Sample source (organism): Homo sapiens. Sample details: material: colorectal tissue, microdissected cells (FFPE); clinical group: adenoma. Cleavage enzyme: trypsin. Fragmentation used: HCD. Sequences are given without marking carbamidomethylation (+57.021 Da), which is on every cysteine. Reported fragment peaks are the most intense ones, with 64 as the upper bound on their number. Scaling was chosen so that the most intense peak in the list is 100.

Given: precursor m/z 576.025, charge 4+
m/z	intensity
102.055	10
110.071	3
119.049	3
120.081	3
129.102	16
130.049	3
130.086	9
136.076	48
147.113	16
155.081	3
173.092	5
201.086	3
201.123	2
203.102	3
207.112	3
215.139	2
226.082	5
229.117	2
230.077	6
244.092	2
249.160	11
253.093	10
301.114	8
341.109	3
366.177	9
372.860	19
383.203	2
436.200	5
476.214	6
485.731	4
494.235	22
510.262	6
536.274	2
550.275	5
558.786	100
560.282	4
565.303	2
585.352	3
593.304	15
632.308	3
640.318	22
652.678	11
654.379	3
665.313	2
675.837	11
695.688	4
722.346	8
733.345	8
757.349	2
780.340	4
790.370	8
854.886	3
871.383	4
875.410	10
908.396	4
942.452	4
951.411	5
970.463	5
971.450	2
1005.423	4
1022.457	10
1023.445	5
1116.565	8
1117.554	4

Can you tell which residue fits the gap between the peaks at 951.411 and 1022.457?
The gap comes to 71.046. The residue that fits is alanine (A), residue mass 71.037.

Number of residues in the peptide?
Length: 20 residues.

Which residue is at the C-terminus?
That is lysine (K).

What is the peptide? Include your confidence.
DHLQVENDAYPGTDRTENVK
Confidence in the match: 0.99

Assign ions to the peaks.
| m/z | ion |
|---|---|
| 102.055 | immonium E |
| 110.071 | immonium H |
| 129.102 | y1-H2O |
| 130.086 | y1-NH3 |
| 136.076 | immonium Y |
| 147.113 | y1 |
| 155.081 | internal-PG |
| 201.123 | internal-VE-CO |
| 226.082 | internal-EN-H2O |
| 229.117 | internal-VE |
| 230.077 | internal-ND |
| 244.092 | internal-EN |
| 253.093 | b2 |
| 301.114 | internal-NDA |
| 366.177 | b3 |
| 372.860 | y10(3+) |
| 476.214 | b8(2+) |
| 494.235 | b4 |
| 510.262 | y9(2+) |
| 550.275 | y10-NH3(2+) |
| 558.786 | y10(2+) |
| 593.304 | b5 |
| 640.318 | y11(2+) |
| 675.837 | y12(2+) |
| 722.346 | b6 |
| 733.345 | y13(2+) |
| 790.370 | y14(2+) |
| 854.886 | y15(2+) |
| 951.411 | b8 |
| 1005.423 | b9-NH3 |
| 1022.457 | b9 |
| 1116.565 | y10 |

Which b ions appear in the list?
b2, b3, b4, b5, b6, b8 and b9.

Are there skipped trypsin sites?
1 left uncut: after R15.

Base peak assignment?
m/z: 558.786 | Ion: y10(2+) | Description: the last 10 residues (PGTDRTENVK), charge 2+

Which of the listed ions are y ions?
y1, y9, y10, y11, y12, y13, y14 and y15.